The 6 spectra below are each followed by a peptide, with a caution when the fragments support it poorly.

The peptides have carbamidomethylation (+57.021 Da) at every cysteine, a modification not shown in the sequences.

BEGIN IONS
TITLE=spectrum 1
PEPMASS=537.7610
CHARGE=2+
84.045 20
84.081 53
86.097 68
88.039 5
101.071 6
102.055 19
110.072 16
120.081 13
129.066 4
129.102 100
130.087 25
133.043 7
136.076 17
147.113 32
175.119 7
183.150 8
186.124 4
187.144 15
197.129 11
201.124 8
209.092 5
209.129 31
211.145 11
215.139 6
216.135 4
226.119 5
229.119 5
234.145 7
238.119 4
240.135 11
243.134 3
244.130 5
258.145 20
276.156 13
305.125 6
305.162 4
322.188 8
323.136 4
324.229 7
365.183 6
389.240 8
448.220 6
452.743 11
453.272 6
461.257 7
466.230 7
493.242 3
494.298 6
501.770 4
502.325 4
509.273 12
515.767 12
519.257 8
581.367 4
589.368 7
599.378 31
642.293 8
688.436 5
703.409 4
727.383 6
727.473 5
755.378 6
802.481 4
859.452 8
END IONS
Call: KSNY(ph)LLEK (0.90); alternatively KS(ph)NYLLEK (0.10)
The peaks do not settle the modification site.
Elemental formula: C45H76N11O17P; Explained intensity: 49%
Fragment assignments under the best match: 147.113 is y1, 276.156 is y2, 389.240 is y3, 502.325 is y4, 216.135 is b2, 129.102 is y1-H2O, 130.087 is y1-NH3, 258.145 is y2-H2O, 84.045 is immonium E-H2O, 84.081 is immonium K-NH3, 86.097 is immonium L/I, 102.055 is immonium E, 136.076 is immonium Y

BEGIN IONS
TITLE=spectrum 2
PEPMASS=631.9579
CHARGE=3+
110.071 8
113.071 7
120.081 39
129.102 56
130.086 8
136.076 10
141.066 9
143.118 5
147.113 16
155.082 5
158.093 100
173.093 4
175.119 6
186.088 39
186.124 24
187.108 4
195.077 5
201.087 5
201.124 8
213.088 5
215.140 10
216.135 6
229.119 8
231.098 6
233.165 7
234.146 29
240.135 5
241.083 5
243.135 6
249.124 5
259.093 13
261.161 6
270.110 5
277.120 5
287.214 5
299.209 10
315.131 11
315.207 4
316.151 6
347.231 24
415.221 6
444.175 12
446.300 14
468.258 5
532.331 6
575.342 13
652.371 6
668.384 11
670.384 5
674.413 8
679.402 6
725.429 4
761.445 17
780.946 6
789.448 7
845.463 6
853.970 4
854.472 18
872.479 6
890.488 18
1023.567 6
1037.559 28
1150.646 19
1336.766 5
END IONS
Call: no peptide assigned

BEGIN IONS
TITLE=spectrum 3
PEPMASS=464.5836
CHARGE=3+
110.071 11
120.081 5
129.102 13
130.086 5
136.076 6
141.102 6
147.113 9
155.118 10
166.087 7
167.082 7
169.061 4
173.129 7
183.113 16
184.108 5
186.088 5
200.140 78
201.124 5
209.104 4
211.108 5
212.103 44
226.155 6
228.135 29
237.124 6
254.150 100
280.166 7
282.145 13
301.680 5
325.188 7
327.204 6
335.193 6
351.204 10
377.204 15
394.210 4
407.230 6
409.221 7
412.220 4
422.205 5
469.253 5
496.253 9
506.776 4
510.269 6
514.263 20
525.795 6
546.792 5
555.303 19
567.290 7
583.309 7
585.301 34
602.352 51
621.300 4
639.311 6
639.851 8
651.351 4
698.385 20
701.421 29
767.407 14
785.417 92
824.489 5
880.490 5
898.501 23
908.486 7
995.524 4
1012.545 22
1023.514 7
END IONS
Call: IVS(ph)LLSLAFYKG via the M+1 peak (0.95)
Elemental formula: C64H104N13O19P; Explained intensity: 26%
Fragment assignments: 514.263 is y4, 585.301 is y5, 698.385 is y6, 785.417 is y7, 898.501 is y8, 496.253 is y4-H2O, 767.407 is y7-H2O, 880.490 is y8-H2O, 510.269 is AFYK internal, 120.081 is immonium F, 136.076 is immonium Y

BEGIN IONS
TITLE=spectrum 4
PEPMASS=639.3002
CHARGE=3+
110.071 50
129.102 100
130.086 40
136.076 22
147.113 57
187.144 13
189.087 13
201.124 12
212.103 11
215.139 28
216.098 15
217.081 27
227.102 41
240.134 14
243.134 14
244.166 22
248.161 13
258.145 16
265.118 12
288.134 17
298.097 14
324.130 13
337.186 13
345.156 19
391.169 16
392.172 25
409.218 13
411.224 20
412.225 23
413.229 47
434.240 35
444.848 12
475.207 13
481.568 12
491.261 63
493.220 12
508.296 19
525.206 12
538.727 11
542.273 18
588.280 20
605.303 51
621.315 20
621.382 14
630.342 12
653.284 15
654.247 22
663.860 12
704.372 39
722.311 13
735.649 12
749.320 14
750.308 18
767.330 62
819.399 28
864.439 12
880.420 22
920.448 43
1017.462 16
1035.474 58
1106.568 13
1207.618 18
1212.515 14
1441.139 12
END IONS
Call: no confident match

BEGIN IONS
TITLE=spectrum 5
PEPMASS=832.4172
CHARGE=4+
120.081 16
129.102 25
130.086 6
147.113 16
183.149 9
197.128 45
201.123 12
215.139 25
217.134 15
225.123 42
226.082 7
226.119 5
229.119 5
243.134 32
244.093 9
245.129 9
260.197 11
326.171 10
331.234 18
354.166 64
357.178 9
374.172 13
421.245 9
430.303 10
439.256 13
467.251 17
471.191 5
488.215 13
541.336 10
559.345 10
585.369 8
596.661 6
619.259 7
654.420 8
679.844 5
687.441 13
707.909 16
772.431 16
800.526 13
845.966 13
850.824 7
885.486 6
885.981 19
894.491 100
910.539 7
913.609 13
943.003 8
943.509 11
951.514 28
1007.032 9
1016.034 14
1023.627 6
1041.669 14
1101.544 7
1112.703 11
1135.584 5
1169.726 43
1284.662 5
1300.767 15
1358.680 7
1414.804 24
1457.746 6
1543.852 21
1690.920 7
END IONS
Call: no confident match

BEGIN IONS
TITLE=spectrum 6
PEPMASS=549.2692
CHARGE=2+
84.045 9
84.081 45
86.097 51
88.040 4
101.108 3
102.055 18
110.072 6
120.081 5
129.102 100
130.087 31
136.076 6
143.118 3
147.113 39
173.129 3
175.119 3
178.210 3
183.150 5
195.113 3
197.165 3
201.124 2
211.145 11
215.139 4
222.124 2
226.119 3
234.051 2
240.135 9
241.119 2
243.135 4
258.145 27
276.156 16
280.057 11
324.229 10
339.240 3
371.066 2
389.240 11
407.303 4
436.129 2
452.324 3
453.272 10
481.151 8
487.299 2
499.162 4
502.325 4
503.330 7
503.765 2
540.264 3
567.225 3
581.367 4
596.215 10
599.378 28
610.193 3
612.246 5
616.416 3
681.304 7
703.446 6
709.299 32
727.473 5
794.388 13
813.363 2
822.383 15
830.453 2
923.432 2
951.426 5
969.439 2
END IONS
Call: unassigned

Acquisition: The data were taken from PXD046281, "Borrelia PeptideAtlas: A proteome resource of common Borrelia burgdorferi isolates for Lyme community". The biological material was derived from Borreliella burgdorferi.